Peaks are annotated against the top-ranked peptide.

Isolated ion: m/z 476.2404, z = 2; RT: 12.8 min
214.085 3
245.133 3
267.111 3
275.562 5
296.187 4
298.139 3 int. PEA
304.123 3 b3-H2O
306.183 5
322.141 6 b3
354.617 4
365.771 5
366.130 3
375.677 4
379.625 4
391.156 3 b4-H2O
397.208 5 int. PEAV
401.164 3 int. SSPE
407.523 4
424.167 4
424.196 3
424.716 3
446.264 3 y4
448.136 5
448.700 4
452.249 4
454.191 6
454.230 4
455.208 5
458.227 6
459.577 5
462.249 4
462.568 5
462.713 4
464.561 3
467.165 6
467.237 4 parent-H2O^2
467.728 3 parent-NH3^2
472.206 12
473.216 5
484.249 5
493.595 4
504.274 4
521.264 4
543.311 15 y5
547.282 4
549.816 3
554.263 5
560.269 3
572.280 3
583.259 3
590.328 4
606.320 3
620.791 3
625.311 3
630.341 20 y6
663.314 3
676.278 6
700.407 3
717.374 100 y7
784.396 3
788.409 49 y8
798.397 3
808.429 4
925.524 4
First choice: YASSPEAVK
How sure: 0.99
Other possibilities: none
Modified residues: none
Formula: C42H66N10O15
Calculated mass: 950.4709 Da
Explained intensity: 50%
Bond coverage: 5 of 8
Protein: 4-deoxy-L-threo-5-hexosulose-uronate ketol-isomerase (kduI, A0ABY0M288)
Protein positions: 8-16
Observed mass: 950.466 Da

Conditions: Sample from Flavobacterium sp. F52. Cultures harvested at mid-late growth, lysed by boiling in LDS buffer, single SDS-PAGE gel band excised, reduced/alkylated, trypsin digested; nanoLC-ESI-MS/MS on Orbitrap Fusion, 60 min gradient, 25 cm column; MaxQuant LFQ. Sample conditions: material: whole cells; medium: minimal A medium with glucose. Protein cleavage by trypsin. Instrument of acquisition: Orbitrap Fusion.